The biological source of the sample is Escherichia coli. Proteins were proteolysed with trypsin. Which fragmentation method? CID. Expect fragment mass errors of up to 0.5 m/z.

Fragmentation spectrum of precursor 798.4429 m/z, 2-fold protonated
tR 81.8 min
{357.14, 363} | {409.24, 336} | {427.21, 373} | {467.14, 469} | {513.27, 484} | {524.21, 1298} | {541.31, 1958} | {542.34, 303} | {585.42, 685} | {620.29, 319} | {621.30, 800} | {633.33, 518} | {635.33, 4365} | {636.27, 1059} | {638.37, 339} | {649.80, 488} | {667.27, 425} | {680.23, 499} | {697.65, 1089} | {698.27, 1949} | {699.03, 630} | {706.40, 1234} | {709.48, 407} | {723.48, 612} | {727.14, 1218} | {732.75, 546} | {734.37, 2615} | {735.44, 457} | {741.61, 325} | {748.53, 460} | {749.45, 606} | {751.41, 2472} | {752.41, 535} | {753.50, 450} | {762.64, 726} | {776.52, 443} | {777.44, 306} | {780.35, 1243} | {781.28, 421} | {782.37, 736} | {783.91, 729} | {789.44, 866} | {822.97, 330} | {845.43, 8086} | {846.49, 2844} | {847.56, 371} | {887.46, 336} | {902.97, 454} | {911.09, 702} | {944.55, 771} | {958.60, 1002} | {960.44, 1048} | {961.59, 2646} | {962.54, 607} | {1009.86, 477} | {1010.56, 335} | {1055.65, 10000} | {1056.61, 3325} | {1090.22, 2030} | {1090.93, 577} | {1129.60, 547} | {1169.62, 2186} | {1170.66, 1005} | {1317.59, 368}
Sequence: LALENPLPLPAYER - secure, 99%
Share of listed intensity explained: 72%
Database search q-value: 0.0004
From protein: Glycine--tRNA ligase alpha subunit (glyQ, P67026)
Residues: 234-247
Stretches of unproven order: L1-A2, L3-E4, P10-A11, Y12-R14
Ions assigned:
{357.14, 363} (n/a) | {409.24, 336} (b4-H2O) | {427.21, 373} (b4) | {467.14, 469} (y3) | {513.27, 484} (a5) | {524.21, 1298} (b5-NH3) | {541.31, 1958} (b5) | {542.34, 303} (b5 M+1) | {585.42, 685} (y10++) | {620.29, 319} (b6-H2O) | {621.30, 800} (b6-NH3) | {633.33, 518} (n/a) | {635.33, 4365} (y5) | {636.27, 1059} (y5 M+1) | {638.37, 339} (b6) | {649.80, 488} (n/a) | {667.27, 425} (n/a) | {680.23, 499} (n/a) | {697.65, 1089} (n/a) | {698.27, 1949} (n/a) | {699.03, 630} (n/a) | {706.40, 1234} (y12++) | {709.48, 407} (n/a) | {723.48, 612} (a7) | {727.14, 1218} (n/a) | {732.75, 546} (n/a) | {734.37, 2615} (b7-NH3) | {735.44, 457} (b7-NH3 M+1) | {741.61, 325} (n/a) | {748.53, 460} (y6) | {749.45, 606} (n/a) | {751.41, 2472} (b7) | {752.41, 535} (b7 M+1) | {753.50, 450} (n/a) | {762.64, 726} (n/a) | {776.52, 443} (n/a) | {777.44, 306} (n/a) | {780.35, 1243} (n/a) | {781.28, 421} (n/a) | {782.37, 736} (n/a) | {783.91, 729} (n/a) | {789.44, 866} (precursor-H2O++) | {822.97, 330} (n/a) | {845.43, 8086} (y7) | {846.49, 2844} (y7 M+1) | {847.56, 371} (n/a) | {887.46, 336} (n/a) | {902.97, 454} (n/a) | {911.09, 702} (n/a) | {944.55, 771} (b9-NH3) | {958.60, 1002} (y8) | {960.44, 1048} (n/a) | {961.59, 2646} (b9) | {962.54, 607} (b9 M+1) | {1009.86, 477} (n/a) | {1010.56, 335} (n/a) | {1055.65, 10000} (y9) | {1056.61, 3325} (y9 M+1) | {1090.22, 2030} (n/a) | {1090.93, 577} (n/a) | {1129.60, 547} (b11) | {1169.62, 2186} (y10) | {1170.66, 1005} (y10 M+1) | {1317.59, 368} (n/a)